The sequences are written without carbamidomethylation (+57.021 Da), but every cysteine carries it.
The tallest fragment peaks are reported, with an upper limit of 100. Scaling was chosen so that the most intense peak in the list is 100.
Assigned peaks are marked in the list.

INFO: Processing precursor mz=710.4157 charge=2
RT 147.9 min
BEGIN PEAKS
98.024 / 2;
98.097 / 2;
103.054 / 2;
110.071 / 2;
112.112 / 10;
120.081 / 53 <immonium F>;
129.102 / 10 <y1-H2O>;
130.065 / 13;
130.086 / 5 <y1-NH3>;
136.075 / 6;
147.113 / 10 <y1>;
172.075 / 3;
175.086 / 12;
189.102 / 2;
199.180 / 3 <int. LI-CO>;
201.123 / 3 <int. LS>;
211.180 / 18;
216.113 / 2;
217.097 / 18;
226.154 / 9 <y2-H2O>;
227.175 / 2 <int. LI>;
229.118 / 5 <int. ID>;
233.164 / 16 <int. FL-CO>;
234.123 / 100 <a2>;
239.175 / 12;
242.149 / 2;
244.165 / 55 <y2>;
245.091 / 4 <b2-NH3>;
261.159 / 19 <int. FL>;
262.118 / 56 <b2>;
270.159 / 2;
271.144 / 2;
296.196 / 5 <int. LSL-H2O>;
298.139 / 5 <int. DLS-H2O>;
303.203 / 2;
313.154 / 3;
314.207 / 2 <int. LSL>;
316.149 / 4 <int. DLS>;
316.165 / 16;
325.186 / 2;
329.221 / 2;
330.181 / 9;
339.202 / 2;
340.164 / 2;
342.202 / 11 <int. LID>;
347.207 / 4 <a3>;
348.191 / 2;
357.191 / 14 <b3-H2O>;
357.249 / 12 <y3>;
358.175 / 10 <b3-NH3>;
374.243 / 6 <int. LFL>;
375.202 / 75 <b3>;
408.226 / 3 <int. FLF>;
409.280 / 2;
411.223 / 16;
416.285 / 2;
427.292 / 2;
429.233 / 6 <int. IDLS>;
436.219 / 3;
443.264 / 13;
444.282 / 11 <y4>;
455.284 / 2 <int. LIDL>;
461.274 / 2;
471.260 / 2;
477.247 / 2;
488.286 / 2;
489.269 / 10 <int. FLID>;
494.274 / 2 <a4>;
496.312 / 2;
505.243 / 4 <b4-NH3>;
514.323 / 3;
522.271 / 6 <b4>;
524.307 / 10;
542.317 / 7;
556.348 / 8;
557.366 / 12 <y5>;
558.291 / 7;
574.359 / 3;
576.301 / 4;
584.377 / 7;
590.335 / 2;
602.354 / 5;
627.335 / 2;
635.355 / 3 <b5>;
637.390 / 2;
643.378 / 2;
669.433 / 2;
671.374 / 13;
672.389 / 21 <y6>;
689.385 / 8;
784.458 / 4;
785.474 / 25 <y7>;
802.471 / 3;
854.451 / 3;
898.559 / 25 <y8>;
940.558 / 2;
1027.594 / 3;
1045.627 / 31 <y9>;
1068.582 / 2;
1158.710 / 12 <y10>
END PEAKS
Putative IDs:
1. NFLFLIDLSLPK, probability 99%
Modified residues: none; Elemental formula: C70H110N14O17; Calculated mass: 1418.8173 Da; Mass error: -0.3 ppm; Intensity explained: 69%; Protein's organism: Dicentrarchus labrax

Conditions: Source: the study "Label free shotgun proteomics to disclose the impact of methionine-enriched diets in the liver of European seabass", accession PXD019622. Source species: Dicentrarchus labrax. The proteins were cleaved with trypsin. Instrument of acquisition: Q Exactive.